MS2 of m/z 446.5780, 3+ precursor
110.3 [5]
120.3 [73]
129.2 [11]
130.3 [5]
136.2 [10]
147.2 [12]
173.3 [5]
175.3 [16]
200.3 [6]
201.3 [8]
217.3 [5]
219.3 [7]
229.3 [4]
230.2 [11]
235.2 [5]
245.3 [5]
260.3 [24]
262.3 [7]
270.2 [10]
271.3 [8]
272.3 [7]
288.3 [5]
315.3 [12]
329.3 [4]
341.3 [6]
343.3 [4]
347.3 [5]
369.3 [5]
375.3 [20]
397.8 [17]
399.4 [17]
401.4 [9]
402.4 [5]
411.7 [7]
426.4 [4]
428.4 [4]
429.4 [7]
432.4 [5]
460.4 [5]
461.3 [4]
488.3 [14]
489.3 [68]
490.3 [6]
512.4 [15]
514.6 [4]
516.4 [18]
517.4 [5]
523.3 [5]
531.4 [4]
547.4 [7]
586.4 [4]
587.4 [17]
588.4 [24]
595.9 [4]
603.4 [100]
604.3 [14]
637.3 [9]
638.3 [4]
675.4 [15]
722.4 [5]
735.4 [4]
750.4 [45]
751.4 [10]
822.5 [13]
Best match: RFAIDFVGGDLK - 99%
Theoretical neutral mass: 1336.7139 Da
Matched intensity: 57%
Bonds covered: 8 of 11
Order not shown by the fragments: R1-I4
Identified fragments:
- immonium F, 120.3
- a1 or y1-H2O, 129.2
- y1, 147.2
- y2, 260.3
- a3, 347.3
- y3, 375.3
- y4, 432.4
- b4, 488.3
- y5, 489.3
- y5 M+1, 490.3
- b5-NH3, 586.4
- b11-H2O++, 587.4
- y6, 588.4
- b5, 603.4
- b5 M+1, 604.3
- y7, 735.4
- b6, 750.4
- b6 M+1, 751.4

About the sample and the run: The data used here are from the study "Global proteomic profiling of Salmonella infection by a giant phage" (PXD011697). Experimental condition: organism: Salmonella enterica serovar Typhimurium; material: cells; medium: M9CA medium with glucose. Protease used: trypsin. Instrument = Orbitrap Fusion Lumos. Fragment masses are of low resolution, good to about 0.5 m/z.